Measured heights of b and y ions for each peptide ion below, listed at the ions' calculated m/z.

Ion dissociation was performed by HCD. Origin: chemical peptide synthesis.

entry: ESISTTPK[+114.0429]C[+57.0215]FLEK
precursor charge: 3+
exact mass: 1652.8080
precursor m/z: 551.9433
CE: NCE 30
147.113: 80 "y1"
217.082: 40 "b2"
276.155: 60 "y2"
389.239: 40 "y3"
469.742: 30 "y6^2"
518.268: 1000 "y7^2"
536.308: 50 "y4"
568.792: 290 "y8^2"
619.316: 30 "y9^2"
662.832: 120 "y10^2"
696.339: 120 "y5"
719.374: 20 "y11^2"
938.476: 30 "y6"
1035.529: 210 "y7"
1136.577: 30 "y8"

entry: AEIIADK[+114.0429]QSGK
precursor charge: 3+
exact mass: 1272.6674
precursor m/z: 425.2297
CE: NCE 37
147.113: 180 "y1"
201.087: 1000 "b2"
204.134: 300 "y2"
291.166: 470 "y3"
314.171: 180 "b3"
331.185: 30 "y5^2"
388.698: 30 "y6^2"
419.225: 390 "y4"
424.217: 40 "y7^2"
427.255: 10 "b4"
428.232: 10 "b7^2"
480.759: 20 "y8^2"
661.363: 340 "y5"
776.390: 320 "y6"
847.427: 780 "y7"
960.511: 120 "y8"

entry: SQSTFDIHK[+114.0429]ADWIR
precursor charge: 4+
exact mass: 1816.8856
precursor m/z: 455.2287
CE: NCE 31
175.119: 310 "y1"
216.098: 620 "b2"
237.645: 40 "y3^2"
288.203: 310 "y2"
303.130: 40 "b3"
384.881: 50 "y8^3"
451.746: 80 "y6^2"
472.246: 70 "y10^3"
474.282: 700 "y3"
505.928: 30 "y11^3"
520.275: 730 "y7^2"
534.939: 20 "y12^3"
576.817: 460 "y8^2"
589.309: 280 "y4"
634.331: 660 "y9^2"
660.346: 440 "y5"
707.865: 1000 "y10^2"
758.389: 130 "y11^2"
902.484: 260 "y6"
1039.543: 60 "y7"

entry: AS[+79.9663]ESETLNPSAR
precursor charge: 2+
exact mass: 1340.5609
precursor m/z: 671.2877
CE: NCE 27
175.119: 150 "y1"
430.241: 1000 "y4"
544.284: 690 "y5"
657.368: 410 "y6"
758.416: 590 "y7"
887.458: 240 "y8"
974.490: 430 "y9"